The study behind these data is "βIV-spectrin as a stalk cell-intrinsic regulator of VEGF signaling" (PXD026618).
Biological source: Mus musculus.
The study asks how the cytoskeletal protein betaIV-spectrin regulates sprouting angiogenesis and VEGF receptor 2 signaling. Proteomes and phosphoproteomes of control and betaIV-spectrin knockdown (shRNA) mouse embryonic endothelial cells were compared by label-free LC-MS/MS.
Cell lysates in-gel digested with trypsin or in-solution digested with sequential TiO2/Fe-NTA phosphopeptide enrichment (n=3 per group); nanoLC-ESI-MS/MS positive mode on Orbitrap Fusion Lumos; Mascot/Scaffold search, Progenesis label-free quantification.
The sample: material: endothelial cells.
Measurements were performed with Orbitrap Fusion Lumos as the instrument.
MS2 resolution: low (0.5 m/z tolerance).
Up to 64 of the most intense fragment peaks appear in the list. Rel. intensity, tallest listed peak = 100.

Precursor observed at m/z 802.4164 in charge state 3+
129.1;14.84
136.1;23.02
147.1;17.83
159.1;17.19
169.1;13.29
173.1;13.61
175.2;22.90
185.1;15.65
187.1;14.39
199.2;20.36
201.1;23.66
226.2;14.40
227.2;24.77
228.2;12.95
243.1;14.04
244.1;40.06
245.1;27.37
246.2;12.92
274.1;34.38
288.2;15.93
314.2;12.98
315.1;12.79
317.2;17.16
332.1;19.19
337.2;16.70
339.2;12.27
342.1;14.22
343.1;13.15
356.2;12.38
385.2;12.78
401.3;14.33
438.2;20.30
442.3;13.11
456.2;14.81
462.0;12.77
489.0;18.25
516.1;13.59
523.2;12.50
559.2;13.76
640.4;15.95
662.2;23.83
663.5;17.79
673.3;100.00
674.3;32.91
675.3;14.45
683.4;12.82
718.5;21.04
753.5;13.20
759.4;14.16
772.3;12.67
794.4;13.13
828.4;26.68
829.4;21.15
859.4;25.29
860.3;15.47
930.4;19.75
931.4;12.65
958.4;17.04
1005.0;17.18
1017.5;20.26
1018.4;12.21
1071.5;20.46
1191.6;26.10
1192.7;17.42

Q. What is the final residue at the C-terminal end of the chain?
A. R (arginine).

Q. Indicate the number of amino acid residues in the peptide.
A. 25 residues.

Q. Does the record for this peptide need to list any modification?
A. Yes. Modification(s): oxidation on M13.

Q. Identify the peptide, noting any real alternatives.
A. LSVSSLLAAGAPM[Oxidation]SSSASVPNLSSR [0.99]

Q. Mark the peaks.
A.
a2: 173.1
y1 or y3(2+): 175.2
b2: 201.1
y2-H2O: 244.1
y6(2+): 337.2
y6: 673.3
y6+i: 674.3
y14(2+): 718.5
y7: 772.3
y8: 859.4
y8+i: 860.3
y9: 930.4
y9+i: 931.4
y10: 1017.5
y10+i: 1018.4
y12: 1191.6
y12+i: 1192.7

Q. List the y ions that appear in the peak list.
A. y6, y7, y8, y9, y10, y12 and y14.